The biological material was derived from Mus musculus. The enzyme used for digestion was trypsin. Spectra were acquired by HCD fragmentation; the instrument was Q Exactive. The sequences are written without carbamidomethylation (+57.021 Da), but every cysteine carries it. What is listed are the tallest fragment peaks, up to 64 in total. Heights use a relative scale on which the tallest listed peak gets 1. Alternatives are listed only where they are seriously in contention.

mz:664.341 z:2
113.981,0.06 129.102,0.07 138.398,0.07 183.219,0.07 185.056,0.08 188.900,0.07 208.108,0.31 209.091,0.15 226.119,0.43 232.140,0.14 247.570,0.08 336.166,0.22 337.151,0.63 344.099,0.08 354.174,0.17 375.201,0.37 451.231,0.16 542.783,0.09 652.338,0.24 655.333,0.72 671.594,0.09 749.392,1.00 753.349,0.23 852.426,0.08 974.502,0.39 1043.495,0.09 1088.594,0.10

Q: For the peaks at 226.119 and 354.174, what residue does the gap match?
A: The residue matching the gap of 128.055 is glutamine (Q), residue mass 128.059.

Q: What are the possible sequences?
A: QPQPQPPPPEGR
Confidence: firm, 99%

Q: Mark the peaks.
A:
208.11 b2-H2O
209.09 b2-NH3
226.12 b2
232.14 y2
336.17 b3-H2O
337.15 b3-NH3
354.17 b3
375.20 y7++
451.23 b4
542.78 y10-H2O++
652.34 y6
655.33 parent-H2O++
749.39 y7
852.43 b8-H2O
974.50 y9

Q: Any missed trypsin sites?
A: It has none.

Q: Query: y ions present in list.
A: y2, y6, y7 and y9.

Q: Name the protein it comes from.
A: Methionine--tRNA ligase, cytoplasmic (Mars1, Q68FL6), residues 205 to 216.

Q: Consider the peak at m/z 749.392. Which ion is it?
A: Ion y7 is the peak at m/z 749.392: the last 7 residues (PPPPEGR), charge 1+.